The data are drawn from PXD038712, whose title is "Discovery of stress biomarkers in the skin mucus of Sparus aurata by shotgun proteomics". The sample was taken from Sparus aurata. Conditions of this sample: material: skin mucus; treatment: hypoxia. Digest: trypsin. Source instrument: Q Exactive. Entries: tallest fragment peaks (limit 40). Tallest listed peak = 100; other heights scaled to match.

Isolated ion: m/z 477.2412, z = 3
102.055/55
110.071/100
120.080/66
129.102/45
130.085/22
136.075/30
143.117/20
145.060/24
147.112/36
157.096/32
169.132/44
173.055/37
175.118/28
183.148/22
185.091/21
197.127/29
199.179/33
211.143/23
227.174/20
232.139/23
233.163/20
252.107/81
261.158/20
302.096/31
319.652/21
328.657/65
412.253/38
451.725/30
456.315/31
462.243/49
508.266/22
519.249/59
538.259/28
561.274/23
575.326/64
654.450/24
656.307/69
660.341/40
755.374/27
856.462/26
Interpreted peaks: y1+ at 175.118; y2+ at 232.139; y5+ at 519.249; y6+ at 656.307; y6++ at 328.657; y7+ at 755.374; y8++ at 451.725; y9++ at 508.266; b2+ at 173.055; b3+ at 302.096; y6-H2O++ at 319.652; a2+ at 145.060; LL-CO internal at 199.179; LL internal at 227.174; LF-CO internal at 233.163; LF internal at 261.158; imm. E at 102.055; imm. H at 110.071; imm. F at 120.080
Top hit: DGELLFVHSAEGR
Conf.: confident
Modified residues: none | Calculated monoisotopic mass: 1428.6997 Da | Explained intensity: 51% | Neutral mass: 1428.702 Da
Another precursor seems to contribute: HNPLLPVVYNHK (3+), giving y1+ at 147.112; b2+ at 252.107; b4+ at 462.243; y4+ at 561.274; b5+ at 575.326; y5+ at 660.341; y7+ at 856.462